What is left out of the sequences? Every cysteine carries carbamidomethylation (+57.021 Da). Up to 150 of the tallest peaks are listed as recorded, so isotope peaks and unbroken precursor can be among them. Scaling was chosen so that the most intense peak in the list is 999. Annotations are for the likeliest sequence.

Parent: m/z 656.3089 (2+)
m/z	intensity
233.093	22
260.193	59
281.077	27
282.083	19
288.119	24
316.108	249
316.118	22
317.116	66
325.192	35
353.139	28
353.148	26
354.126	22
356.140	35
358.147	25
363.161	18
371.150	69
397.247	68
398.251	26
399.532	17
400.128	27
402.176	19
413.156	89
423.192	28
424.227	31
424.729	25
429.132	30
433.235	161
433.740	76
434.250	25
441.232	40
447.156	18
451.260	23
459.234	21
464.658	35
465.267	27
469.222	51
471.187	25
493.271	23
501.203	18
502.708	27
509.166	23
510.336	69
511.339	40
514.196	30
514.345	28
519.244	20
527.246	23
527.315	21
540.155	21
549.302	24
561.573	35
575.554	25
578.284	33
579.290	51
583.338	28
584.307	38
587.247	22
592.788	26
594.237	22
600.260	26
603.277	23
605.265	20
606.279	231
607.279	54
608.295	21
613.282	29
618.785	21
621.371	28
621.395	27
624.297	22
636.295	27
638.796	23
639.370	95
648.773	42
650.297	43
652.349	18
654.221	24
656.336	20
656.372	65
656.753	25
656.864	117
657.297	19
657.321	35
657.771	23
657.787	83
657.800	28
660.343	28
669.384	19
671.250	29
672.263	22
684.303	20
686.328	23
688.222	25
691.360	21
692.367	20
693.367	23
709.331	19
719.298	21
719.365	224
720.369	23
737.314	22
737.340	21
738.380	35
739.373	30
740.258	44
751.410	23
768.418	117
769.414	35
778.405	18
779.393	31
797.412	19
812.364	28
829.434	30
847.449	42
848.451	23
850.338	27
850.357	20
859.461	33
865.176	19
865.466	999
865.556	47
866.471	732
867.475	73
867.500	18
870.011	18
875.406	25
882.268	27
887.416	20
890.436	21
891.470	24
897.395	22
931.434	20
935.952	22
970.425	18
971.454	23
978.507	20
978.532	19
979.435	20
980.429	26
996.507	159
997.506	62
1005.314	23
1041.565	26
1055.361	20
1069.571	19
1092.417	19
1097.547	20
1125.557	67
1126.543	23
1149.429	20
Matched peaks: 260.193 y2 +LK, 397.247 y3 +H, 510.336 y4 +I, 639.370 y5 +E, 768.418 y6 +E, 865.466 y7 +P, 433.235 y7 2+, 996.507 y8 +M, 1125.557 y9 +E, 316.118 b3 +GEE, 447.156 b4 +M, 621.371 y5-H2O, 847.449 y7-H2O, 424.227 y7-H2O 2+, 978.507 y8-H2O, 618.785 y10-H2O 2+, 429.132 b4-H2O, 288.119 a3, 356.140 internal PEE, 469.222 internal PEEI, 493.271 internal EIHL, 606.279 internal PEEIH, 719.365 internal PEEIHL, 398.251 y3 isotope, 424.729 y7-H2O 2+ isotope, 433.740 y7 2+ isotope, 511.339 y4 isotope, 607.279 internal PEEIH isotope, 720.369 internal PEEIHL isotope, 848.451 y7-H2O isotope, 866.471 y7 isotope, 867.475 y7 2nd isotope, 997.506 y8 isotope
Peptide matches:
1. GEEMPEEIHLK [99%]
PTMs: none
Precursor mass error: -11.0 ppm
Share of listed intensity explained: 52%
Cleavages seen: 8 of 10
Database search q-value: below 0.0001
Observed mass: 1310.603 Da
Cleavage: one end was not made by the enzyme

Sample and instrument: Conditions of this sample: organism: Macaca fascicularis; material: sperm. Proteins were digested with trypsin. These spectra were measured on timsTOF Pro.